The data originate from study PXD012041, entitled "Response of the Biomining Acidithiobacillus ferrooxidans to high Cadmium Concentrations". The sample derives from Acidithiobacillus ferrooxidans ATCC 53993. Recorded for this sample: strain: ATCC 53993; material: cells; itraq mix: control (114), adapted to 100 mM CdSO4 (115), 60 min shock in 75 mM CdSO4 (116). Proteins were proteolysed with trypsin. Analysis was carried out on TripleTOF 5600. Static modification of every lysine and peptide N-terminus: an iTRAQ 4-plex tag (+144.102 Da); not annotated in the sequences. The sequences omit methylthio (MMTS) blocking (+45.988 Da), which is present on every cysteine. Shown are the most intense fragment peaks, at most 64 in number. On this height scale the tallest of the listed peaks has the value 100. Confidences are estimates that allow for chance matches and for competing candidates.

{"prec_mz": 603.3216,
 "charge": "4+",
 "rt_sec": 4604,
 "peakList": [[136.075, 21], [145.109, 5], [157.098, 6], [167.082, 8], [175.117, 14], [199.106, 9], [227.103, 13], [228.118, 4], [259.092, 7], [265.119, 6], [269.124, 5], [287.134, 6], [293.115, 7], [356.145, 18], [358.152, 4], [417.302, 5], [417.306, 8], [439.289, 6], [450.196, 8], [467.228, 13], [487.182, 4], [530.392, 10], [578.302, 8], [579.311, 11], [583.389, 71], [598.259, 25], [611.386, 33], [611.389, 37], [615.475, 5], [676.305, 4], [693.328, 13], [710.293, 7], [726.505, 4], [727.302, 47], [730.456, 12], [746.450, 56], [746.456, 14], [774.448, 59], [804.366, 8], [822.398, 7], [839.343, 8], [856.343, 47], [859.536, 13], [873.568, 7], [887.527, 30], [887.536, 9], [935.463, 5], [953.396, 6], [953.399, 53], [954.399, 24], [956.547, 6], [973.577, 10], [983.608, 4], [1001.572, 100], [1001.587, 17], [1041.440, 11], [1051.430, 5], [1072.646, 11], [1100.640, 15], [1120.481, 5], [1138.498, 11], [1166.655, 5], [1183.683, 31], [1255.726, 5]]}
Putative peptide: KGHYLNVTAPTPEEMYK - probable
Theoretical neutral mass: 2409.2728 Da | Precursor mass error: -6.4 ppm | Bond coverage: 6 of 16 | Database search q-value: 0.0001 | Neutral mass: 2409.257 Da | Stretches of unproven order: G2-H3, T8-K17
Peak assignments: 136.075 immonium Y | 145.109 intact tag | 356.145 int PEE | 358.152 int GHY | 417.306 b1 | 487.182 int PEEM | 583.389 a3 | 611.386 b3 | 746.456 a4 | 774.448 b4 | 859.536 a5 | 887.536 b5 | 973.577 a6 | 1001.572 b6 | 1072.646 a7 | 1100.640 b7 | 1183.683 b8-H2O